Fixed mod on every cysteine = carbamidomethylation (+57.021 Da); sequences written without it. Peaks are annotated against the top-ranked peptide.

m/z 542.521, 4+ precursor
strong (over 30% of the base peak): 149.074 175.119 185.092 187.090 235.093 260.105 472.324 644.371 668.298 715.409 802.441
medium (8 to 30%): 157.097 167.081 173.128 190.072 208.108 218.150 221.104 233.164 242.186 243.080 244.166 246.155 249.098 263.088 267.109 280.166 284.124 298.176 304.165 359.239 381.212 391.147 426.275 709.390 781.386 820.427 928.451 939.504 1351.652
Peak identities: 157.097 (int(PS-CO)); 167.081 (int(PS-H2O)); 175.119 (y1); 185.092 (int(PS)); 235.093 (a2); 242.186 (int(IK)); 246.155 (y2); 249.098 (int(EH-H2O)); 260.105 (int(MQ)); 263.088 (b2); 267.109 (int(EH)); 280.166 (int(PSI-H2O)); 284.124 (int(PAD)); 298.176 (int(PSI)); 359.239 (y3); 391.147 (b3); 472.324 (y4); 644.371 (y6); 715.409 (y7); 802.441 (y8); 939.504 (y9); 1351.652 (y13)
Rank 1: MMQPSIKPADEHSAGDIIAR
Confidence in the match: 99%
Modified residues: none; Explained intensity: 64%; Source protein: Protein phosphatase CheZ (cheZ, Q8XCG0); Residues: 1-20; Residues the ladder does not order: P4-K7, P8-E11, G15-D16

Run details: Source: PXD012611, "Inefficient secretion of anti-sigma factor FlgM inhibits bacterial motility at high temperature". Species sampled: Escherichia coli. Proteolysis was carried out with trypsin. The mass spectrometer used for acquisition was Q Exactive.